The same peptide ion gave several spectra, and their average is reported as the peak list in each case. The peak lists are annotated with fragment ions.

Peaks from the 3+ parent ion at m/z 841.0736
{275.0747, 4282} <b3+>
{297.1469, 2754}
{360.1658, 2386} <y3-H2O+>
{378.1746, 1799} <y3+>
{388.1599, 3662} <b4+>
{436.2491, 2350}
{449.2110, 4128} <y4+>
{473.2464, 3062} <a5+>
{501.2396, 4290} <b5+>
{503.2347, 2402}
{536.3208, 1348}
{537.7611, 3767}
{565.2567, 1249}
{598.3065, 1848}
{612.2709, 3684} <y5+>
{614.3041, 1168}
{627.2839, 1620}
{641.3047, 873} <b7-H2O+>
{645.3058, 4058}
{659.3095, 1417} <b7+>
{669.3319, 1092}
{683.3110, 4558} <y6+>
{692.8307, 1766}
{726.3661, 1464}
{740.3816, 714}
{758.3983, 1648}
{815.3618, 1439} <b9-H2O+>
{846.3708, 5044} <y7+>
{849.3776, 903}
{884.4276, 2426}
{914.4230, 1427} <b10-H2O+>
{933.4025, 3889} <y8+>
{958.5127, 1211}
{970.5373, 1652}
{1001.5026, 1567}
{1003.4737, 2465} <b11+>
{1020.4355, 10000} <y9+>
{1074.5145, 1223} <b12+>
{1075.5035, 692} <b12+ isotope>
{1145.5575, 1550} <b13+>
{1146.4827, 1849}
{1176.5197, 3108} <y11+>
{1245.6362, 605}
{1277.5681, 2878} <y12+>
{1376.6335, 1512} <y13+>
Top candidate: GGC(+57.02)IIGTSSVAAAVTGVSSYAYAC(+57.02)AK
Confidence: almost certain, 99%
Modified residues: carbamidomethylation on C3 and carbamidomethylation on C24
Molecular formula: C107H173N29O37S2
Explained intensity: 64%
Residues whose order the peaks leave open: G1-C3, G6-T7, S8-A11, G16-V17, C24-K26

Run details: Origin (species): Zea mays. Fragmentation was carried out by CID.